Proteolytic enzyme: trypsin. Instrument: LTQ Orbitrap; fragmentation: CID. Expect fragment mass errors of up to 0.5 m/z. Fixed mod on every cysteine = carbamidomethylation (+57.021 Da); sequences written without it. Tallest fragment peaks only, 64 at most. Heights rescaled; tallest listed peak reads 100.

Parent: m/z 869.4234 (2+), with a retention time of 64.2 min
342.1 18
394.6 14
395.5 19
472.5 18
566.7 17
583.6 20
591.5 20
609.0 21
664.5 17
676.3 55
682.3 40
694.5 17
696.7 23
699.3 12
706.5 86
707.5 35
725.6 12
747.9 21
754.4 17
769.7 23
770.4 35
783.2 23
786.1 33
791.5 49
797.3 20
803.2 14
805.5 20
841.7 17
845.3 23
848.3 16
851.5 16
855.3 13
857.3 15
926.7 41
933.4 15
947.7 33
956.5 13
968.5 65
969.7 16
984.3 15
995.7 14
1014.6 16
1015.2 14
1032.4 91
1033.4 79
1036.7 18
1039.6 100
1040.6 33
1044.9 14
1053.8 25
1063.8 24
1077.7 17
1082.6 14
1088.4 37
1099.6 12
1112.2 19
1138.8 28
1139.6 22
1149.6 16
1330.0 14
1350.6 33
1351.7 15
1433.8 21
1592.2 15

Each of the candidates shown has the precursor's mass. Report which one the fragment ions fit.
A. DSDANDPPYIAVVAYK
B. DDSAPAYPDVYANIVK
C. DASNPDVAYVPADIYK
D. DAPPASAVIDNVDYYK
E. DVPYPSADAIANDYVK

Answer: C
Match counts for b and y ions: 3 for A, 4 for B, 13 for C, 1 for D and 4 for E.

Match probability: 99%
Annotated peaks:
1039.6	y9
1032.4	b10
706.5	y6
968.5	y8
676.3	y12^2
682.3	b7-NH3
770.4	b8
707.5	y6 isotope
1350.6	y12
1040.6	y9 isotope
1138.8	y10
805.5	y7
1014.6	b10-H2O
1351.7	y12 isotope
933.4	b9
699.3	b7